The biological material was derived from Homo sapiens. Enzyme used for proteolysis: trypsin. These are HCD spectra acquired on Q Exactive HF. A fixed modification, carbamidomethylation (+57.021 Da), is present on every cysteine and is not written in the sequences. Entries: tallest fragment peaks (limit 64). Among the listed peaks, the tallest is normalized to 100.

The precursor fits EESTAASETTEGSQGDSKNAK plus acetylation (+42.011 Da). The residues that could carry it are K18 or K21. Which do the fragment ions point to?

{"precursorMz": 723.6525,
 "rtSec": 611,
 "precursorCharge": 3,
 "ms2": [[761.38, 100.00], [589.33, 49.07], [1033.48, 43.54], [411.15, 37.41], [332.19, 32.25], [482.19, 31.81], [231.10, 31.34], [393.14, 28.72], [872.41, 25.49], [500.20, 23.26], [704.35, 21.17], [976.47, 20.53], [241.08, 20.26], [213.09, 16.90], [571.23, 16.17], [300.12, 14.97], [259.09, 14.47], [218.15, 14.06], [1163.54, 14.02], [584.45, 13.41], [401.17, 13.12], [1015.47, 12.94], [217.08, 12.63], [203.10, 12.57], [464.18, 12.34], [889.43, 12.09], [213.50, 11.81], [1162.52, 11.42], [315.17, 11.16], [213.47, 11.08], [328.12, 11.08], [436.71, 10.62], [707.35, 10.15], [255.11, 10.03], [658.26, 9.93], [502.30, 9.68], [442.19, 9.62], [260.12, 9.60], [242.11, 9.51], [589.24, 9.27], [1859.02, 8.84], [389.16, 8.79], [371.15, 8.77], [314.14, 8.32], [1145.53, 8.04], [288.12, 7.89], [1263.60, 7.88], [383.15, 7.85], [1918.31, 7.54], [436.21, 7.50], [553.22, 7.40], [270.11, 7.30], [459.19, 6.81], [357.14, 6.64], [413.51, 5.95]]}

The modification lies on K18, hence EESTAASETTEGSQGDSK(ac)NAK. Checked against y_2 at 218.15 and y_3 at 332.19: K18 fits, no fit for K21.

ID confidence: 99%
Peaks accounted for:
203.10	TT internal
217.08	ES internal
218.15	y_2
231.10	a_2
241.08	b_2-H2O
242.11	STA-H2O internal
259.09	b_2
260.12	STA internal
270.11	ASE-H2O internal
288.12	ASE internal
315.17	y_3-NH3
328.12	b_3-H2O
332.19	y_3
389.16	ESTA internal
436.21	y_8-H2O++
436.71	y_8-NH3++
500.20	b_5-H2O
502.30	y_4
571.23	b_6-H2O
589.24	b_6
589.33	y_5
658.26	b_7-H2O
704.35	y_6
761.38	y_7
872.41	y_8-NH3
889.43	y_8
976.47	y_9
1015.47	y_10-H2O
1033.48	y_10
1162.52	y_11
1263.60	y_12